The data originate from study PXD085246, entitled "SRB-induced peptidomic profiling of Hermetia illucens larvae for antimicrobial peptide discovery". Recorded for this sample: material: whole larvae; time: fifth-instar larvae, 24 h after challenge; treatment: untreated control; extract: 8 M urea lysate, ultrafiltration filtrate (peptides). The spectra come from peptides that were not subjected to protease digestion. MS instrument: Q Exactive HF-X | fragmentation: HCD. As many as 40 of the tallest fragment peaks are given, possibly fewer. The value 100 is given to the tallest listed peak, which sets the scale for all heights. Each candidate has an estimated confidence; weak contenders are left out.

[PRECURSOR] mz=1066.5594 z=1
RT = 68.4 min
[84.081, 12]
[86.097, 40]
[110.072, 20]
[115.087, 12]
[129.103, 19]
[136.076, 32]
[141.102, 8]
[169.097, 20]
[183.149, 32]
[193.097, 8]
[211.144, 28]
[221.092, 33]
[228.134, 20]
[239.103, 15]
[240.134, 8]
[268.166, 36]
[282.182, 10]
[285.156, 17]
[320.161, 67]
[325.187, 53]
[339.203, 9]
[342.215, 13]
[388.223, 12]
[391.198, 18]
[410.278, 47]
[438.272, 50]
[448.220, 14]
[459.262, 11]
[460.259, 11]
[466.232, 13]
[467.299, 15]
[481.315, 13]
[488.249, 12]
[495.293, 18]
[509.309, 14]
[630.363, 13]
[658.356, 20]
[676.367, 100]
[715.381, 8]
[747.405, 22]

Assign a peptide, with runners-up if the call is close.
#1 GYVAPLGGLGY [0.99]

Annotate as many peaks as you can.
- 86.097: L/I immonium
- 136.076: Y immonium
- 141.102: int. AP-CO
- 169.097: int. AP
- 183.149: int. PL-CO
- 193.097: a2+
- 211.144: int. PL
- 221.092: b2+
- 228.134: int. LGG
- 239.103: y2+
- 268.166: int. VAP
- 282.182: int. APL
- 285.156: int. GGLG
- 320.161: b3+
- 325.187: int. PLGG
- 339.203: int. APLG
- 391.198: b4+
- 438.272: int. PLGGL
- 460.259: a5+
- 466.232: y5+
- 488.249: b5+
- 495.293: int. PLGGLG
- 630.363: a7+
- 658.356: b7+
- 676.367: y7+
- 715.381: b8+
- 747.405: y8+

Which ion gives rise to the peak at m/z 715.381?
The signal at m/z 715.381 is annotated b8+: the first 8 residues (GYVAPLGG), charge 1+.